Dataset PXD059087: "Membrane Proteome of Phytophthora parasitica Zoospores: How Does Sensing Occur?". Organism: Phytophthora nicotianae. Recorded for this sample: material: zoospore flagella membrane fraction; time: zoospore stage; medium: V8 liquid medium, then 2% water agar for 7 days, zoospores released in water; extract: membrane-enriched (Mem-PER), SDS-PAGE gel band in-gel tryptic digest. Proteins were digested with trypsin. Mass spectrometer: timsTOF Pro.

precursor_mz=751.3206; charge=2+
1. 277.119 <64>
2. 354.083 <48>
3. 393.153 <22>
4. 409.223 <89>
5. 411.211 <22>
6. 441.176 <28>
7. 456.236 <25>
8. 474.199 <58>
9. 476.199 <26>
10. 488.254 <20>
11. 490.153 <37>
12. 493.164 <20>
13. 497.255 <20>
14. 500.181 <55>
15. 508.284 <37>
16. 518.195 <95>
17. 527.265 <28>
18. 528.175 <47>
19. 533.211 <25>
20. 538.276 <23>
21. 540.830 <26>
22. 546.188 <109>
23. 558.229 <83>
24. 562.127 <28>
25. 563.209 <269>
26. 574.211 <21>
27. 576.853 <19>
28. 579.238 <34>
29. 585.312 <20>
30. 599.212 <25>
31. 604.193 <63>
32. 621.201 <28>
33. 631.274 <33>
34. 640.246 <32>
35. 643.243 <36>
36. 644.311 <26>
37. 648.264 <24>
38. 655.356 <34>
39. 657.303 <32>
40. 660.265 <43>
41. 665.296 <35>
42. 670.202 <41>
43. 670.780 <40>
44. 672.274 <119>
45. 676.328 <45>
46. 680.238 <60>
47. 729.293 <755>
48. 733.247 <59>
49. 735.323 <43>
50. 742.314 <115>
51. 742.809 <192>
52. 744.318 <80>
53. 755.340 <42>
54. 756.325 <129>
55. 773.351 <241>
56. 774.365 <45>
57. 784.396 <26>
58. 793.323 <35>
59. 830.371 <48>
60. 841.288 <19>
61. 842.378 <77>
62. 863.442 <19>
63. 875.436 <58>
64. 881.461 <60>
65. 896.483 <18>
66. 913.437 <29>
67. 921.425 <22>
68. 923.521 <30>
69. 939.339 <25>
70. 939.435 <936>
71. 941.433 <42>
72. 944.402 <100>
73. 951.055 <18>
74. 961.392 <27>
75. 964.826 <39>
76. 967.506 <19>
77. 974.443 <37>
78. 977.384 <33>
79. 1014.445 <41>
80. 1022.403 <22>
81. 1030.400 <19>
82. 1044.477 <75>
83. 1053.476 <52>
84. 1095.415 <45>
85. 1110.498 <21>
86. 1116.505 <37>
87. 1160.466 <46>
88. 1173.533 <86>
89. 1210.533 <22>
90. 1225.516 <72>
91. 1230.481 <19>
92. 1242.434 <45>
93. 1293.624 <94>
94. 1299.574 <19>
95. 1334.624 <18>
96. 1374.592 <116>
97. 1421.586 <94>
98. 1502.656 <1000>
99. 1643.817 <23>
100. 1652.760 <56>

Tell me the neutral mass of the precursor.
It is 1500.627 Da, since (m/z − 1.00728) × 2 gives that value.

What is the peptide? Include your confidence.
FEDGNPIGNC(triox)M(ox)IK - 0.85 or anything else - 0.15

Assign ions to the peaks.
- 939.435: y8
- 729.293: y6
- 563.209: b5
- 773.351: b7
- 742.809: parent-NH3++
- 756.325: b7-NH3
- 672.274: y5
- 742.314: parent-H2O++
- 546.188: b5-NH3
- 558.229: y4
- 842.378: y7
- 1225.516: y11
- 277.119: b2
- 680.238: int PIGNC(triox)M(ox)
- 875.436: y8-CH4SO
- 1053.476: y9
- 830.371: b8
- 1095.415: b10
- 1242.434: b11
- 660.265: b6
- 755.340: b7-H2O
- 643.243: b6-NH3
- 665.296: y6-CH4SO
- 1110.498: y10

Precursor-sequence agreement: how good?
+2.8 ppm, based on a calculated m/z of 751.3185.

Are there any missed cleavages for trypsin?
Missed sites: 0.